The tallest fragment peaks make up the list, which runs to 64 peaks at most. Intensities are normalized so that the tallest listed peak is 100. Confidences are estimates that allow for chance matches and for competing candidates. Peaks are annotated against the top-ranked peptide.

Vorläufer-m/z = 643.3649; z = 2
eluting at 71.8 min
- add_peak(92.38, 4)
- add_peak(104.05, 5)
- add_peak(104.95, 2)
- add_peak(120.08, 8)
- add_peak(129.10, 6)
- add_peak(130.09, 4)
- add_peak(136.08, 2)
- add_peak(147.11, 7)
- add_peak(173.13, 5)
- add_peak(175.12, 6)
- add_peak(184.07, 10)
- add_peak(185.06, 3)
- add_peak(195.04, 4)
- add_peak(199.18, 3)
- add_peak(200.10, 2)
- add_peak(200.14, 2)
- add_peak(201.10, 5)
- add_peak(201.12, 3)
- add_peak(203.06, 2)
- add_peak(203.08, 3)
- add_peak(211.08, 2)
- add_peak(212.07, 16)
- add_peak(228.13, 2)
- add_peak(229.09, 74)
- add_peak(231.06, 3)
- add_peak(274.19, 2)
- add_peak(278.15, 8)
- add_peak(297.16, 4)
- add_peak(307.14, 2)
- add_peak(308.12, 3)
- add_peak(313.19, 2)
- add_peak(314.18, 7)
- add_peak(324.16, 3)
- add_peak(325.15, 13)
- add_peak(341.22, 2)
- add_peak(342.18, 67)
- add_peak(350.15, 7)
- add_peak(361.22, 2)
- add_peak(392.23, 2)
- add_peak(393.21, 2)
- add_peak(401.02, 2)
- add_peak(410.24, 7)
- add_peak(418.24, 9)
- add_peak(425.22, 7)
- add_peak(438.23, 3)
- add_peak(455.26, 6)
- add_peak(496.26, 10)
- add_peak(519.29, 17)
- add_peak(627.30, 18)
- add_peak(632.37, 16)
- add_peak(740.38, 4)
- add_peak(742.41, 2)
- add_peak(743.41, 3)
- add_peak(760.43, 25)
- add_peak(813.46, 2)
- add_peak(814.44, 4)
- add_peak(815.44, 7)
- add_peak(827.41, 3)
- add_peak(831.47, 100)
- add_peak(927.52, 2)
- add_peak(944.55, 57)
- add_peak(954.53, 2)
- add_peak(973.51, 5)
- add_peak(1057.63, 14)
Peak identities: 175.12 (y1), 200.10 (internal AQ), 200.14 (internal NL-28), 201.10 (a2), 211.08 (b2-18), 212.07 (b2-17), 228.13 (internal NL), 229.09 (b2), 274.19 (y2), 313.19 (internal IAQ), 314.18 (a3), 324.16 (b3-18), 325.15 (b3-17), 341.22 (internal NLI), 342.18 (b3), 361.22 (y3), 418.24 (y4), 438.23 (b4-17), 455.26 (b4), 519.29 (y5), 632.37 (y6), 743.41 (y7-17), 760.43 (y7), 813.46 (y8-18), 814.44 (y8-17), 831.47 (y8), 927.52 (y9-17), 944.55 (y9), 1057.63 (y10)
Peptide call: NNLIAQLTGSVR, probability 0.99
PTMs: none; Monoisotopic mass: 1284.7150 Da; Precursor error: +0.2 ppm; Intensity explained: 73%; Cleavages seen: 10 of 11; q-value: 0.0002; From protein: Malonyl CoA-acyl carrier protein transacylase (fabD, D8DYP4); Species: Segatella baroniae; Precursor neutral mass: 1284.715 Da; Order taken from the database: none

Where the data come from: Sample species: Segatella baroniae B14. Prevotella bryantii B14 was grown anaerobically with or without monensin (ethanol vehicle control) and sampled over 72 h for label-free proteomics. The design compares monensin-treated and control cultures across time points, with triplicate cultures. Sample conditions: strain: B14; material: cells; medium: M2-B. Proteolytic enzyme: trypsin. Mass spectrometer Q Exactive HF, fragmentation HCD.